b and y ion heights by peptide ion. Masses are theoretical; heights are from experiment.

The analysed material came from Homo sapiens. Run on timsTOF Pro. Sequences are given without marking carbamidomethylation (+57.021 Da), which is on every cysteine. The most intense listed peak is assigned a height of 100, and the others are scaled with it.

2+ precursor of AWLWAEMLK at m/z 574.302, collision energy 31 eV
258.124; I=92 = b2
391.237; I=100 = y3
557.287; I=69 = b4
591.317; I=48 = y5
757.367; I=18 = b6
777.396; I=23 = y6
890.480; I=79 = y7

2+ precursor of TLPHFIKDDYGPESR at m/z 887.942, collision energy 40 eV
449.251; I=57 = b4
545.268; I=23 = y5
596.319; I=54 = b5
708.331; I=38 = y6
709.403; I=6 = b6
823.358; I=43 = y7
938.385; I=14 = y8
952.525; I=34 = b8
1066.480; I=100 = y9
1179.564; I=36 = y10
1326.632; I=14 = y11

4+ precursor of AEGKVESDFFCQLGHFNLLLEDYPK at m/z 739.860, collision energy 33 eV
407.229; I=54 = y3
485.272; I=56 = b5
522.256; I=33 = y4
614.314; I=50 = b6
651.298; I=21 = y5
694.864; I=48 = y11++
699.803; I=100 = b12++
764.383; I=96 = y6
816.373; I=80 = b8
877.467; I=69 = y7
923.961; I=70 = y15++
963.442; I=71 = b9
997.496; I=75 = y16++
1040.483; I=57 = b18++
1097.025; I=41 = b19++

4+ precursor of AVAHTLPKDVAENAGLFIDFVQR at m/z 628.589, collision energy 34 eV
379.209; I=53 = b4
402.246; I=43 = y3
467.261; I=73 = b9++
480.257; I=70 = b5
516.795; I=83 = b10++
549.314; I=80 = y4
552.314; I=43 = b11++
593.341; I=39 = b6
616.835; I=96 = b12++
640.343; I=32 = y11++
664.341; I=80 = y5
690.393; I=38 = b7
709.375; I=40 = b14++
737.886; I=25 = b15++
777.425; I=100 = y6
794.428; I=55 = b16++
924.494; I=49 = y7
924.504; I=35 = b18++
933.515; I=44 = b9
1032.584; I=41 = b10
1037.578; I=35 = y8
1103.621; I=30 = b11
1232.663; I=7 = b12

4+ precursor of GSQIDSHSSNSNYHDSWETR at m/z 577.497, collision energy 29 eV
276.167; I=65 = y2
465.707; I=36 = y7++
507.218; I=31 = b10++
591.289; I=33 = y4
647.776; I=6 = y10++
678.321; I=100 = y5
704.797; I=30 = y11++
748.313; I=61 = y12++
791.829; I=64 = y13++
793.348; I=81 = y6
812.353; I=64 = b8
930.406; I=22 = y7
961.388; I=56 = y16++
1207.513; I=44 = y9

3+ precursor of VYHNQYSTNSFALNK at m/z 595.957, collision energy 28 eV
261.156; I=48 = y2
374.240; I=41 = y3
400.198; I=47 = b3
403.185; I=71 = b6++
445.277; I=50 = y4
497.225; I=63 = b8++
514.241; I=31 = b4
592.345; I=70 = y5
597.762; I=52 = b10++
642.299; I=60 = b5
679.377; I=96 = y6
763.357; I=38 = b13++
793.420; I=100 = y7
805.363; I=44 = b6
892.395; I=37 = b7
894.468; I=25 = y8
981.500; I=50 = y9
993.442; I=44 = b8
1194.517; I=16 = b10

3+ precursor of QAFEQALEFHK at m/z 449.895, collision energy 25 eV
337.187; I=98 = y5++
347.171; I=24 = b3
372.706; I=55 = y6++
431.240; I=66 = y3
436.735; I=10 = y7++
476.214; I=55 = b4
560.283; I=73 = y4
574.790; I=72 = y9++
601.285; I=53 = b10++
604.273; I=44 = b5
673.367; I=55 = y5
675.310; I=39 = b6
744.404; I=63 = y6
788.394; I=56 = b7
872.462; I=100 = y7

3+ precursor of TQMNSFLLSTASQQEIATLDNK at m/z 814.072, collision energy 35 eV
230.114; I=25 = b2
261.156; I=18 = y2
361.154; I=46 = b3
376.183; I=54 = y3
489.267; I=77 = y4
562.229; I=37 = b5
580.301; I=76 = y10++
590.314; I=75 = y5
623.817; I=44 = y11++
661.352; I=100 = y6
709.297; I=53 = b6
709.860; I=70 = y13++
774.436; I=47 = y7
822.381; I=84 = b7
903.478; I=36 = y8
935.466; I=46 = b8
1022.498; I=55 = b9
1031.537; I=70 = y9
1159.595; I=55 = y10
1246.627; I=18 = y11

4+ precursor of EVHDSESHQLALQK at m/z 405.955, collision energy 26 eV
275.171; I=82 = y2
388.255; I=82 = y3
419.251; I=21 = y7++
459.293; I=10 = y4
568.236; I=100 = b5
673.820; I=10 = b12++
700.435; I=78 = y6